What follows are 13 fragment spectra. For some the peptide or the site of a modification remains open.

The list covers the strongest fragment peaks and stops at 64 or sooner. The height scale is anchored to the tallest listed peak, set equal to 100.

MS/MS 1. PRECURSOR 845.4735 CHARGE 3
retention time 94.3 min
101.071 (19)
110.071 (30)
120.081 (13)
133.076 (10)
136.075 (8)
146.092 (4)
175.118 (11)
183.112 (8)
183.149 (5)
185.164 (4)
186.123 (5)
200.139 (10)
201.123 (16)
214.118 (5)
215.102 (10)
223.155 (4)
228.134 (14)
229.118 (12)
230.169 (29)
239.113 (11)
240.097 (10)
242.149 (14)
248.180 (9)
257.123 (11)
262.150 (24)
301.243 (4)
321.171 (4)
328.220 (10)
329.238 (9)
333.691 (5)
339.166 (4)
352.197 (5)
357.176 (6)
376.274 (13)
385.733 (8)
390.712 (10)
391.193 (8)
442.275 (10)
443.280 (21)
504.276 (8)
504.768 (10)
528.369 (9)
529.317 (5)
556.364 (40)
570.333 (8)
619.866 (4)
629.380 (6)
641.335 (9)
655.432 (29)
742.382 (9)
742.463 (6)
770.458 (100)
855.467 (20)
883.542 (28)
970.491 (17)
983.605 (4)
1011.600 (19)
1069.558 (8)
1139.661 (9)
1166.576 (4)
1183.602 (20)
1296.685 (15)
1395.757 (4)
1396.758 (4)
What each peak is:
ion	m/z
y1 +R	175.118
y2 +S	262.150
y3 +E	391.193
y4 +I	504.276
y5 +H	641.335
y5++	321.171
y6 +T	742.382
y7 +L	855.467
y8 +D	970.491
y9 +V	1069.558
y10 +N	1183.602
y11 +I	1296.685
y12 +V	1395.757
b1 +(+229.16)-V	329.238
b2 +N	443.280
b3 +I	556.364
b4 +V	655.432
b5 +D	770.458
b6 +L	883.542
b7 +Q	1011.600
b8 +Q	1139.661
y10-NH3	1166.576
a1	301.243
a3	528.369
a5	742.463
a7	983.605
internal NV-CO	186.123
internal NI-CO	200.139
internal DL-CO	201.123
internal NV	214.118
internal VD	215.102
internal NI	228.134
internal DL	229.118
internal TH	239.113
internal LQ	242.149
internal QQ	257.123
internal LTH	352.197
internal DLQ	357.176
Q immonium	101.071
H immonium	110.071
intact tag	230.169
y12 M+1	1396.758
Interpretation: (+229.16)-VNIVDLQQVINVDLTHIESR
Match probability: 99%
Calculated monoisotopic mass: 2533.4067 Da | Backbone bonds with an ion: 19 of 19 | From protein: E3 UFM1-protein ligase 1 (Ufl1, Q8CCJ3) | Location: 77-96 | Species: Mus musculus

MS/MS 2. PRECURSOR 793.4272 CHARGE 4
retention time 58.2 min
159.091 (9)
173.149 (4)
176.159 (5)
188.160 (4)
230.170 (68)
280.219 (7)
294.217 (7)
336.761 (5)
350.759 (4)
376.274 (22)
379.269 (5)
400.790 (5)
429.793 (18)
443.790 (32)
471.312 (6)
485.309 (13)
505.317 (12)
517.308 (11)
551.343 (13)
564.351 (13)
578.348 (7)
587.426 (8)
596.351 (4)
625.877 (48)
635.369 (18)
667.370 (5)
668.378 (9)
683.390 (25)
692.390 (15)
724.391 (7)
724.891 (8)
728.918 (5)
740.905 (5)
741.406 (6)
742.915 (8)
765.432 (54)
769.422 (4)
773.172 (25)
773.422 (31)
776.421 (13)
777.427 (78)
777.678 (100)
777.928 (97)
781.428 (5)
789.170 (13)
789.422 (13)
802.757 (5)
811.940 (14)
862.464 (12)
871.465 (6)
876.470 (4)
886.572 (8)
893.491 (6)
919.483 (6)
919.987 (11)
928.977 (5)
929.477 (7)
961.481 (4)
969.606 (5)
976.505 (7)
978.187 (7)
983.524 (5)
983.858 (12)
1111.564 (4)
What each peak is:
ion	m/z
y1 +K(+229.16)	376.274
y2 +E	505.317
y3 +Y	668.378
y4 +P	765.432
y5 +Q	893.491
y6++ +K(+229.16)	625.877
y7++ +D	683.390
y8++ +D	740.905
y9++ +A	776.421
y10++ +A	811.940
y11++ +T	862.464
y12++ +N	919.483
y13++ +N	976.505
b1 +(+229.16)-K(+229.16)	587.426
b1++	294.217
b2++ +L	350.759
b3++ +G	379.269
b4 +E	886.572
b4++	443.790
b5++ +M(+15.99)	517.308
b7++ +WN	667.370
b8++ +N	724.391
b15+++	802.757
y5-NH3	876.470
b5-CH4SO	969.606
precursor-CH4SO++++	777.427
precursor-NH3++++	789.170
W immonium	159.091
intact tag	230.170
b8++ M+1	724.891
y8++ M+1	741.406
precursor-CH4SO++++ M+1	777.678
precursor-CH4SO++++ M+2	777.928
precursor-NH3++++ M+1	789.422
y12++ M+1	919.987
Interpretation: (+229.16)-K(+229.16)LGEM(+15.99)WNNTAADDK(+229.16)QPYEK(+229.16)
Match probability: 99%
Calculated monoisotopic mass: 3169.6889 Da | Backbone bonds with an ion: 18 of 18 | From protein: High mobility group protein B1 (Hmgb1, P63158) | Location: 128-146 | Species: Mus musculus

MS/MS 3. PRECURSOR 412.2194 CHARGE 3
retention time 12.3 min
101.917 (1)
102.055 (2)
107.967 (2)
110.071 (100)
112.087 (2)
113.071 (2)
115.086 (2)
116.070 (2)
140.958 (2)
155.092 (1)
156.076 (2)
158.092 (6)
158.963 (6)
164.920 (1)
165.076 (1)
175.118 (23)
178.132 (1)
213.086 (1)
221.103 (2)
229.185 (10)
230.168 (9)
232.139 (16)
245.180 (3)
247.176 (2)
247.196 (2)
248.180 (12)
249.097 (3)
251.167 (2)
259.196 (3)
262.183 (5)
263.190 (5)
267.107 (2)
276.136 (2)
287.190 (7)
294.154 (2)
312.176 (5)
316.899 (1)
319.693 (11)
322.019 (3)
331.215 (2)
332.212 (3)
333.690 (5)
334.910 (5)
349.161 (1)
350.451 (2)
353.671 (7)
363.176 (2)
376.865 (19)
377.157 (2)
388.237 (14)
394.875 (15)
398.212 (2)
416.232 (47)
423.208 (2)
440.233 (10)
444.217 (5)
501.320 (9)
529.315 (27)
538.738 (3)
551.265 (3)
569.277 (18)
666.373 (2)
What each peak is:
ion	m/z
y1 +R	175.118
y2 +H	312.176
y3 +Q	440.233
y4 +E	569.277
y5++ +H	353.671
b1 +(+229.16)-G	287.190
b2 +E	416.232
b3 +L	529.315
b4 +H	666.373
b4++	333.690
b5++ +E	398.212
y1-NH3	158.092
y3-NH3	423.208
y4-H2O	551.265
y4-H2O++	276.136
a1	259.196
a2	388.237
a3	501.320
internal HE-H2O	249.097
internal HE	267.107
E immonium	102.055
H immonium	110.071
R-NH3 immonium	112.087
intact tag	230.168
Interpretation: (+229.16)-GELHEQHR
Match probability: 99%
Calculated monoisotopic mass: 1233.6417 Da | Backbone bonds with an ion: 7 of 7 | From protein: Dedicator of cytokinesis protein 8 (Dock8, Q8C147) | Location: 1908-1915 | Species: Mus musculus

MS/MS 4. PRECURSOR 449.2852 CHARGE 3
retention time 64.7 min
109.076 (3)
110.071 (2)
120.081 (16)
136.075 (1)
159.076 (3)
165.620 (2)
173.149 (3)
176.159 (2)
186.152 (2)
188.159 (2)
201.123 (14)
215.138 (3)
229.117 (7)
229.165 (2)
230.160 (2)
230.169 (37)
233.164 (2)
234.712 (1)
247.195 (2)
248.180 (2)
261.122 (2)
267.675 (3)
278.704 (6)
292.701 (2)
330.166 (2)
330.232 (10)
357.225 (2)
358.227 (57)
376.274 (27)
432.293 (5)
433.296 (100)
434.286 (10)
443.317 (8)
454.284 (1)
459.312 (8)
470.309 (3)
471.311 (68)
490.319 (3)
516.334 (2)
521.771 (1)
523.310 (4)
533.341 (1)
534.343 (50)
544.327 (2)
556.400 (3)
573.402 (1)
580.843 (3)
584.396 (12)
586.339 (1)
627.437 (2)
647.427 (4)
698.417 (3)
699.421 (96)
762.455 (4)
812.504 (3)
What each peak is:
ion	m/z
y1 +K(+229.16)	376.274
y2 +G	433.296
y3 +T	534.343
y3++	267.675
y4 +I	647.427
y5 +D	762.455
b1 +(+229.16)-Q	358.227
b2 +L	471.311
b3 +I	584.396
b4 +D	699.421
b5 +I	812.504
y3-H2O	516.334
b2-NH3	454.284
a1	330.232
a2	443.317
a3	556.400
internal TG	159.076
internal ID-CO	201.123
internal IT	215.138
internal ID	229.117
internal DIT	330.166
intact tag	230.169
Interpretation: (+229.16)-QLIDITGK(+229.16)
Match probability: 99%
Calculated monoisotopic mass: 1344.8382 Da | Backbone bonds with an ion: 7 of 7

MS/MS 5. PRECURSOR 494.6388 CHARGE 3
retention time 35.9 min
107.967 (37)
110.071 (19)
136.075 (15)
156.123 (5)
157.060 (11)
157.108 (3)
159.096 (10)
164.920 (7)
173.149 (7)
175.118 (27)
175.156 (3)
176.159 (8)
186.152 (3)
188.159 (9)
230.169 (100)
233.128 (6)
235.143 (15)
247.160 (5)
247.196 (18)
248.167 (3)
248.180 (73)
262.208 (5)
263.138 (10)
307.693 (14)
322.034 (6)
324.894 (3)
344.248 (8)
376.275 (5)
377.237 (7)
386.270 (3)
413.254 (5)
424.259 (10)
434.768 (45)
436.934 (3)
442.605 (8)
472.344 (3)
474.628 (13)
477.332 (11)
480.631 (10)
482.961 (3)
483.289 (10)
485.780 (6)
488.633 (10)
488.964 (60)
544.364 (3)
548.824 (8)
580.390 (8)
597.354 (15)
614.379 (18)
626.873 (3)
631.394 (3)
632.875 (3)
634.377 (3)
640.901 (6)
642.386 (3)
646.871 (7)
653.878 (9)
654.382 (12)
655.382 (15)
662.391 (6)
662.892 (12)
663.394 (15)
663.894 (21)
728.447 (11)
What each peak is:
ion	m/z
y1 +R	175.118
y5++	434.768
y7++ +ID	548.824
b1 +(+229.16)-R	386.270
b3 +ID	614.379
b3++	307.693
y1-H2O	157.108
b3-NH3	597.354
precursor-H2O+++	488.633
precursor-NH3+++	488.964
H immonium	110.071
intact tag	230.169
Interpretation: (+229.16)-RIDAQHK(+229.16)R
Match probability: 60%

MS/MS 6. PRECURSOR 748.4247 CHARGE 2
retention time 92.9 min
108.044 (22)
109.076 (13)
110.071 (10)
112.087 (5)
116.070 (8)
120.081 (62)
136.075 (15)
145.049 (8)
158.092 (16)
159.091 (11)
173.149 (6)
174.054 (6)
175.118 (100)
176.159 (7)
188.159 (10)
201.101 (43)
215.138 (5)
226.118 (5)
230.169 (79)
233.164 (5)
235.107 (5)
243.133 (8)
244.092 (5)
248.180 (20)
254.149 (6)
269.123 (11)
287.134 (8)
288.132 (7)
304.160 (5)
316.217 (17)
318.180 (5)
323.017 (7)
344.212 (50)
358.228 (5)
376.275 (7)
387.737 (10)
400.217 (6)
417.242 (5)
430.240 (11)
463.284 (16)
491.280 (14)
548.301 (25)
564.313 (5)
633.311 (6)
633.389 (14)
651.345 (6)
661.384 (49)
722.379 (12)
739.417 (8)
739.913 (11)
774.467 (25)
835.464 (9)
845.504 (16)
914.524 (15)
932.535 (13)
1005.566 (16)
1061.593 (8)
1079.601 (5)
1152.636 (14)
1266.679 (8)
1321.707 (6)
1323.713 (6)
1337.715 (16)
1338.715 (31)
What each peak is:
ion	m/z
y1 +R	175.118
y2 +E	304.160
y3 +L	417.242
y4 +F	564.313
y5 +S	651.345
y6 +A	722.379
y7 +I	835.464
y9 +GL	1005.566
y10 +F	1152.636
b1 +(+229.16)-N	344.212
b2 +F	491.280
b3 +G	548.301
b4 +L	661.384
b5 +I	774.467
b6 +A	845.504
b7 +S	932.535
b8 +F	1079.601
y1-NH3	158.092
y2-NH3	287.134
y3-NH3	400.217
b7-H2O	914.524
b8-H2O	1061.593
a1	316.217
a2	463.284
a4	633.389
precursor-H2O++	739.417
precursor-NH3++	739.913
internal LE-CO	215.138
internal SF	235.107
internal LE	243.133
internal FGL	318.180
R-NH3 immonium	112.087
F immonium	120.081
intact tag	230.169
Interpretation: (+229.16)-NFGLIASFLER
Match probability: 99%
Calculated monoisotopic mass: 1494.8398 Da | Backbone bonds with an ion: 10 of 10 | From protein: Nuclear receptor corepressor 2 (Ncor2, Q9WU42) | Location: 450-460 | Species: Mus musculus

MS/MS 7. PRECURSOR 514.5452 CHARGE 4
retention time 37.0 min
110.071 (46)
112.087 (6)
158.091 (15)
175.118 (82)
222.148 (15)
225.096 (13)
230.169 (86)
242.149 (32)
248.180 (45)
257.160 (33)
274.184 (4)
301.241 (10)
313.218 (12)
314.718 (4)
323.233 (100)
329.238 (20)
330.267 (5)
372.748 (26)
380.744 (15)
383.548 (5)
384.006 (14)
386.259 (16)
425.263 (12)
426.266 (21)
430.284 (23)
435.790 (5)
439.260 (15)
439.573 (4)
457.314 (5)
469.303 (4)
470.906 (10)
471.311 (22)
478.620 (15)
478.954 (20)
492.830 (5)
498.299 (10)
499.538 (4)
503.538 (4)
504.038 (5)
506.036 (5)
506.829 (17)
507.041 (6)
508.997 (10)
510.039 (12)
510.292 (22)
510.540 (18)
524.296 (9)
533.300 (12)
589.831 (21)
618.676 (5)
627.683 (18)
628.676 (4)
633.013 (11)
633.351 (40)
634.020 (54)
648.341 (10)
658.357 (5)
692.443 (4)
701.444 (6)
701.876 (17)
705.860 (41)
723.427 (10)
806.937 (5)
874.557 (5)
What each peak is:
ion	m/z
y1 +R	175.118
y3++ +LK(+229.16)	323.233
y4++ +D	380.744
y8++	589.831
y9++ +H	658.357
y10++ +S	701.876
y12++ +PI	806.937
b2++ +(+229.16)-GR	222.148
b6++	439.260
b8++ +ST	533.300
b10++ +TE	648.341
b11++ +D	705.860
b11+++	470.906
b13+++ +LK(+229.16)	627.683
y1-NH3	158.091
y3-NH3++	314.718
b2-NH3	426.266
b5-NH3	723.427
b8-H2O++	524.296
precursor-H2O++++	510.039
precursor-NH3++++	510.292
internal SH	225.096
H immonium	110.071
R-NH3 immonium	112.087
intact tag	230.169
precursor-NH3++++ M+1	510.540
Interpretation: (+229.16)-GRPISHSTTEDLK(+229.16)R
Match probability: 99%
Calculated monoisotopic mass: 2054.1638 Da | Backbone bonds with an ion: 8 of 13 | From protein: ESF1 homolog (Esf1, Q3V1V3) | Location: 57-70 | Species: Mus musculus

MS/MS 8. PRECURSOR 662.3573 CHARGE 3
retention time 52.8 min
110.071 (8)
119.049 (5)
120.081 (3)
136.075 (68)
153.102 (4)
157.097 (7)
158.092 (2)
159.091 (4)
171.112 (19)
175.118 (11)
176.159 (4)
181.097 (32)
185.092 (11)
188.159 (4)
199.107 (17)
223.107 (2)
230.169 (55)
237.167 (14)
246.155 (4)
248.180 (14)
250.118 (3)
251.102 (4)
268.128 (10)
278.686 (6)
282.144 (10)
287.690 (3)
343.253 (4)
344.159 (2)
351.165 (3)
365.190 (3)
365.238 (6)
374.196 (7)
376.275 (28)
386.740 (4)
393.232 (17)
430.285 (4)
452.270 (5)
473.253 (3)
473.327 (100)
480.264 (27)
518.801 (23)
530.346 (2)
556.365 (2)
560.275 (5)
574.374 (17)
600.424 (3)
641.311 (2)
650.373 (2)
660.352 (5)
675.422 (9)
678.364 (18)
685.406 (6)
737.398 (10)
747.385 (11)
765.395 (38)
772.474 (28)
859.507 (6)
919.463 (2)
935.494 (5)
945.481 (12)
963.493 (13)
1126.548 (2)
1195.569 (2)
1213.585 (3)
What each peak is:
ion	m/z
y1 +K(+229.16)	376.275
y2 +P	473.327
y2++	237.167
y3 +T	574.374
y3++	287.690
y4 +T	675.422
y5 +P	772.474
y5++	386.740
y6 +S	859.507
b1 +(+229.16)-Y	393.232
b2 +S	480.264
b4 +PT	678.364
b5 +S	765.395
b7 +PT	963.493
b8 +Y	1126.548
b9 +S	1213.585
y3-H2O	556.365
y3-H2O++	278.686
b4-H2O	660.352
b5-H2O	747.385
b7-H2O	945.481
b9-H2O	1195.569
a1	365.238
a2	452.270
a4	650.373
a5	737.398
a7	935.494
internal SP-CO	157.097
internal PT-CO	171.112
internal PT-H2O	181.097
internal SP	185.092
internal PT	199.107
internal YS-CO	223.107
internal YS	251.102
Y immonium	136.075
intact tag	230.169
Interpretation: (+229.16)-YSPTSPTYSPTTPK(+229.16)
Match probability: 99%
Calculated monoisotopic mass: 1984.0559 Da | Backbone bonds with an ion: 11 of 13 | From protein: DNA-directed RNA polymerase II subunit RPB1 (Polr2a, P08775) | Location: 1874-1887 | Species: Mus musculus

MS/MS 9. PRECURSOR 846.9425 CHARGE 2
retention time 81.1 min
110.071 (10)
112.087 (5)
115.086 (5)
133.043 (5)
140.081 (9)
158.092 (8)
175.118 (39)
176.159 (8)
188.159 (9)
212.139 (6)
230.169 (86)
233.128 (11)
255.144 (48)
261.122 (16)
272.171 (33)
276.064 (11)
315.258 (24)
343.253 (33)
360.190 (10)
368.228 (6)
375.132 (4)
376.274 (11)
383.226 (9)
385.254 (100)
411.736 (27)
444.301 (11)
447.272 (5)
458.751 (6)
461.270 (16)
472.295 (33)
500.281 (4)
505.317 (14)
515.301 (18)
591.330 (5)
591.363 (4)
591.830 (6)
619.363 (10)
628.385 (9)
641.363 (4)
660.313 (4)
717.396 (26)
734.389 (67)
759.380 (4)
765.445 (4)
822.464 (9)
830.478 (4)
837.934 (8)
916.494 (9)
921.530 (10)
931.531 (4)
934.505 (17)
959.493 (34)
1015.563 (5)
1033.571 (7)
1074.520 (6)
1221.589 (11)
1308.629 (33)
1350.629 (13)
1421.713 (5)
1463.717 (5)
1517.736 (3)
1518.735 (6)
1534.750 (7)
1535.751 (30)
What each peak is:
ion	m/z
y1 +R	175.118
y2 +P	272.171
y3 +L	385.254
y4 +D	500.281
y5 +C(+57.02)	660.313
y6 +V	759.380
y8 +IS	959.493
y9 +D	1074.520
y10 +F	1221.589
y11 +E	1350.629
b1 +(+229.16)-L	343.253
b2 +E	472.295
b3 +F	619.363
b4 +D	734.389
b6 +IS	934.505
b7 +V	1033.571
b9 +C(+57.02)D	1308.629
b10 +L	1421.713
y1-NH3	158.092
y2-NH3	255.144
y3-NH3	368.228
b6-H2O	916.494
b7-H2O	1015.563
a1	315.258
a2	444.301
a3	591.363
precursor-H2O++	837.934
internal C(+57.02)D	276.064
internal VC(+57.02)D	375.132
R-NH3 immonium	112.087
C(cam) immonium	133.043
intact tag	230.169
Interpretation: (+229.16)-LEFDISVC(+57.02)DLPR
Match probability: 99%
Calculated monoisotopic mass: 1691.8755 Da | Backbone bonds with an ion: 10 of 11

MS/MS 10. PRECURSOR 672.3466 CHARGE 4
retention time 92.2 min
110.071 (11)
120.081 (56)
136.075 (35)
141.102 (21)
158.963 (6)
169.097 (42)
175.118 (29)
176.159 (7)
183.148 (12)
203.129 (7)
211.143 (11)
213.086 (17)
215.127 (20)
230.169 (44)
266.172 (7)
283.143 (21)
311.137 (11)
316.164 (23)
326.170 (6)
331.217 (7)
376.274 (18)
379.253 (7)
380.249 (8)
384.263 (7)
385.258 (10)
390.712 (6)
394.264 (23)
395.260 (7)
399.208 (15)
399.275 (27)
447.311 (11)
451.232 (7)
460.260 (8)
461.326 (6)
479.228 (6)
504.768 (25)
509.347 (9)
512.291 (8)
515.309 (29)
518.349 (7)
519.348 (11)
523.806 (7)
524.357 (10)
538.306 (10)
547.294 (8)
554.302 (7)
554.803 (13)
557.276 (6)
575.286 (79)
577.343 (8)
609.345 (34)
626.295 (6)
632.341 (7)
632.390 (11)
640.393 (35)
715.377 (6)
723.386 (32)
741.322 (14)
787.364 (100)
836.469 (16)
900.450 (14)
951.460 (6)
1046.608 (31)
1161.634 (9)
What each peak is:
ion	m/z
y1 +R	175.118
y3 +SH	399.208
y4 +I	512.291
y5 +P	609.345
y6 +N	723.386
y7 +I	836.469
y9 +PL	1046.608
y9++	523.806
y10 +D	1161.634
b1 +(+229.16)-T	331.217
b2 +E	460.260
b3 +D	575.286
b5 +PD	787.364
b6 +L	900.450
b3-H2O	557.276
a3	547.294
internal PA-CO	141.102
internal PA	169.097
internal LP-CO	183.148
internal LP	211.143
internal DP	213.086
internal FY-CO	283.143
internal FY	311.137
internal PAF	316.164
internal PDL	326.170
internal PAFY	479.228
internal PAFYF	626.295
internal PAFYFD	741.322
H immonium	110.071
F immonium	120.081
Y immonium	136.075
intact tag	230.169
Interpretation: (+229.16)-TEDPDLPAFYFDPLINPISHR
Match probability: 99%
Calculated monoisotopic mass: 2685.3642 Da | Backbone bonds with an ion: 13 of 20 | From protein: Pre-mRNA-processing-splicing factor 8 (Prpf8, Q99PV0) | Location: 342-362 | Species: Mus musculus

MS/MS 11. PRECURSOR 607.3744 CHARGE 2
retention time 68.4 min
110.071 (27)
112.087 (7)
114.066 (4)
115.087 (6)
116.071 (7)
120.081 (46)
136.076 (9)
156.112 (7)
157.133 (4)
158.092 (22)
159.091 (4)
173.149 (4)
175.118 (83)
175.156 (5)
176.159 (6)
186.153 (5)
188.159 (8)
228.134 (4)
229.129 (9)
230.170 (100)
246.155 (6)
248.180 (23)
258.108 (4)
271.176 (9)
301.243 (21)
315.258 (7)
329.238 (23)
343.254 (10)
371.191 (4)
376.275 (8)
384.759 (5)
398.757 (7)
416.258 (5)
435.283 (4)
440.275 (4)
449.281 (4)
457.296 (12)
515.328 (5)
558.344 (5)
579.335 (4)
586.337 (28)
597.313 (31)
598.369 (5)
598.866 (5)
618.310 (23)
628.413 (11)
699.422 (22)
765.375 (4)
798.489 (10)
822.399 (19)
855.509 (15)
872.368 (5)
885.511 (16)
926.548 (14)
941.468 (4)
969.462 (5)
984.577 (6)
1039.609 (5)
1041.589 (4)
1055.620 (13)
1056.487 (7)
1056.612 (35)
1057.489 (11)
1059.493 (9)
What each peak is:
ion	m/z
y1 +R	175.118
y4 +GAL	416.258
y5 +V	515.328
y6 +I	628.413
y8 +QE	885.511
b1 +(+229.16)-V	329.238
b2 +Q	457.296
b3 +E	586.337
b4 +I	699.422
b5 +V	798.489
b6 +G	855.509
b7 +A	926.548
y1-NH3	158.092
y2-NH3	271.176
a1	301.243
a3	558.344
precursor-H2O++	598.369
precursor-NH3++	598.866
internal VGA	228.134
internal QEI	371.191
R-NH3 immonium	112.087
intact tag	230.170
Interpretation: (+229.16)-VQEIVGALR
Match probability: 99%
Calculated monoisotopic mass: 1212.7393 Da | Backbone bonds with an ion: 8 of 8 | From protein: 7-methylguanosine phosphate-specific 5'-nucleotidase (Nt5c3b, Q3UFY7) | Location: 21-29 | Species: Mus musculus

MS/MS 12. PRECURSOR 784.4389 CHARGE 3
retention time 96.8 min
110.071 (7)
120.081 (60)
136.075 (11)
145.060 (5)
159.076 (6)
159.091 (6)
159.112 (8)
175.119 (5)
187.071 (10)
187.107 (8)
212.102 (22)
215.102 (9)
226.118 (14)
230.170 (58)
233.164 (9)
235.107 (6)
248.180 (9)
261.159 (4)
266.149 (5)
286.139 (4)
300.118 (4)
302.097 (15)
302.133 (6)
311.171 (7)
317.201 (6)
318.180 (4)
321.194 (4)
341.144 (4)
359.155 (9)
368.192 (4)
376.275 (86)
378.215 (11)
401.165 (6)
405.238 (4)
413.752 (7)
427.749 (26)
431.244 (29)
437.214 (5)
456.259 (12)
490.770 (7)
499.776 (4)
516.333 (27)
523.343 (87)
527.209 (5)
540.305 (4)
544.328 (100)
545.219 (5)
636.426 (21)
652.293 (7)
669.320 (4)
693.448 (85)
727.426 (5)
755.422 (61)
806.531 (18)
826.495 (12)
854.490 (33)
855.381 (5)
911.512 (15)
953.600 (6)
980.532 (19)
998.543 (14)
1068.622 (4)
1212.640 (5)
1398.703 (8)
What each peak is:
ion	m/z
y1 +K(+229.16)	376.275
y2 +F	523.343
y3 +L	636.426
y4 +G	693.448
y5 +L	806.531
y6 +F	953.600
y7 +D	1068.622
b1 +(+229.16)-S	317.201
b2 +N	431.244
b3 +L	544.328
b5 +PN	755.422
b6 +V	854.490
b7 +G	911.512
b8 +S	998.543
b10 +VD	1212.640
b12 +AD	1398.703
b8-H2O	980.532
a3	516.333
a5	727.426
a6	826.495
internal GS	145.060
internal DA-CO	159.076
internal SV-CO	159.112
internal DA	187.071
internal SV	187.107
internal PN	212.102
internal VD	215.102
internal FL-CO	233.164
internal FL	261.159
internal VDA	286.139
internal DAD	302.097
internal SVD	302.133
internal PNV	311.171
internal FLG	318.180
internal GSVD	359.155
internal PNVG	368.192
internal VDAD	401.165
F immonium	120.081
intact tag	230.170
Interpretation: (+229.16)-SNLPNVGSVDADFLGLFK(+229.16)
Match probability: 99%
Calculated monoisotopic mass: 2350.2938 Da | Backbone bonds with an ion: 15 of 17 | From protein: Crystallin beta-gamma domain containing 1 (Crybg1, A0A0G2JG52) | Location: 1317-1334 | Species: Mus musculus

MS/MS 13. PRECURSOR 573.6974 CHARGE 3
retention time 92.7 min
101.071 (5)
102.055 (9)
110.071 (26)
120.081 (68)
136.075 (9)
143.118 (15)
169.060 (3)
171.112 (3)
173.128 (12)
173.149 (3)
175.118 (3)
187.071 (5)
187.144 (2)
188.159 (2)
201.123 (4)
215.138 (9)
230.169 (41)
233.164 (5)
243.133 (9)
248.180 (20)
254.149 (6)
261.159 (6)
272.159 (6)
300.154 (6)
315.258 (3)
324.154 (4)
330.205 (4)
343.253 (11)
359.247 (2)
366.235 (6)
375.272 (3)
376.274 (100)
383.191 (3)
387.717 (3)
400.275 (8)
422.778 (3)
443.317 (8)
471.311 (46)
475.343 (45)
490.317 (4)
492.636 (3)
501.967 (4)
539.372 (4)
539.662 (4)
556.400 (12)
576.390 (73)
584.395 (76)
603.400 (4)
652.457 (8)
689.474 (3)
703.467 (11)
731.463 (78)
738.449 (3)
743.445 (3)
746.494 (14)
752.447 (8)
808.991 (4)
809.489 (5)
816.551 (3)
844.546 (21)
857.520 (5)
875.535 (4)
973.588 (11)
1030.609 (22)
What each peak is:
ion	m/z
y1 +K(+229.16)	376.274
y2 +V	475.343
y3 +T	576.390
y4 +I	689.474
y5 +G	746.494
y6 +E	875.535
b1 +(+229.16)-L	343.253
b2 +G	400.275
b3 +A	471.311
b4 +I	584.395
b5 +F	731.463
b6 +L	844.546
b7 +E	973.588
b8 +G	1030.609
y1-NH3	359.247
y6-H2O	857.520
a1	315.258
a3	443.317
a4	556.400
a5	703.467
a6	816.551
internal GI-CO	143.118
internal EG-H2O	169.060
internal GI	171.112
internal TV-CO	173.128
internal EG	187.071
internal IT-CO	187.144
internal TV	201.123
internal IT	215.138
internal IF-CO	233.164
internal LE	243.133
internal GIT-H2O	254.149
internal IF	261.159
internal GIT	272.159
internal LEG	300.154
E immonium	102.055
F immonium	120.081
intact tag	230.169
Interpretation: (+229.16)-LGAIFLEGITVK(+229.16)
Match probability: 99%
Calculated monoisotopic mass: 1718.0748 Da | Backbone bonds with an ion: 11 of 11 | From protein: mRNA-capping enzyme (Rngtt, O55236) | Location: 228-239 | Species: Mus musculus

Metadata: The sample was prepared from Mus musculus. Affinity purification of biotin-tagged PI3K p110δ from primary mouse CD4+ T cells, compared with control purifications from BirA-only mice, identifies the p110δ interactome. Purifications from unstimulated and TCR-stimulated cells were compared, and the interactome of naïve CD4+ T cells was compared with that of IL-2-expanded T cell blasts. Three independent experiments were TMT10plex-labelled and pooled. The sample: material: CD4+ T cell blasts; extract: streptavidin affinity purification; mixed: p110δ-AviTag vs control pull-down, unstimulated vs TCR-stimulated. The proteins underwent trypsin digestion. Fragmentation: HCD; instrument: Q Exactive Plus.